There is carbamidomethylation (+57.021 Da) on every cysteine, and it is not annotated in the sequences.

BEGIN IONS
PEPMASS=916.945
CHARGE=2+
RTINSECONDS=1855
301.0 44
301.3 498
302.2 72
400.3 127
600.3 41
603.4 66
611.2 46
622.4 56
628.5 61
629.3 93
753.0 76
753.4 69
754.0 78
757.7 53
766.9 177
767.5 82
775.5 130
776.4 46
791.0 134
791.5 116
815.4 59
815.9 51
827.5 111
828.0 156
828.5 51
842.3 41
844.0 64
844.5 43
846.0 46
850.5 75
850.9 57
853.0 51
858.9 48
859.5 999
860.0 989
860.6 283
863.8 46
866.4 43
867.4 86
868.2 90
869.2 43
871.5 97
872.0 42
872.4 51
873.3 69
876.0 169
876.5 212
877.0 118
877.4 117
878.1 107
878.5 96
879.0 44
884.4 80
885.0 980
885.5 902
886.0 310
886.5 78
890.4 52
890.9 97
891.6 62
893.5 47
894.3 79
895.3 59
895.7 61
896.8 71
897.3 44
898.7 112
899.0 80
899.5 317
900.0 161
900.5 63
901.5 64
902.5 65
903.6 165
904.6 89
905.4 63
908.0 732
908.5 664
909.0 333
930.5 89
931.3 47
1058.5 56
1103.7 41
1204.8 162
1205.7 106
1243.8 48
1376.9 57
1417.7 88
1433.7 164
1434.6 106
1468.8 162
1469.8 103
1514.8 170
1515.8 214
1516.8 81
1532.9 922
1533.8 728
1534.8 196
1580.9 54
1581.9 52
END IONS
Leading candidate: N[Deamidated]HGM[Oxidation]GDTSIKFEVVPGK
Reliability: 98%
Alternatives: none close
Modifications: deamidation on N1 and oxidation on M4 | Chemical formula: C79H125N21O27S | Share of listed intensity explained: 40% | Backbone bonds with an ion: 10 of 16 | Species: Homo sapiens | Measured neutral mass: 1831.875 Da | Order taken from the database: G3-M4, G5-D6, S8-I9, E12-V13, P15-K17
Fragment assignments:
301.3  y3+
400.3  y4+
611.2  b6-H2O+
628.5  y6+
629.3  b6+
766.9  b14++
775.5  y7+
776.4  y7+ M+1
791.0  y15++
859.5  y16++
902.5  a9+
903.6  y8+
904.6  y8+ M+1
908.0  parent-H2O++
930.5  b9+
931.3  b9+ M+1
1058.5  b10+
1103.7  y10+
1204.8  y11+
1205.7  y11+ M+1
1376.9  y13+
1433.7  b13+
1434.6  b13+ M+1
1514.8  b14-H2O+
1515.8  b14-NH3+
1516.8  b14-NH3+ M+1
1532.9  b14+
1533.8  b14+ M+1
1580.9  y15+
1581.9  y15+ M+1

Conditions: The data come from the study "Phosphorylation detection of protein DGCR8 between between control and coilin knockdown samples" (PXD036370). The sample under study is from Homo sapiens. Peptides were generated by digestion with trypsin. Data were collected with CID fragmentation on Orbitrap Fusion. Fragment m/z values are accurate only to about 0.5.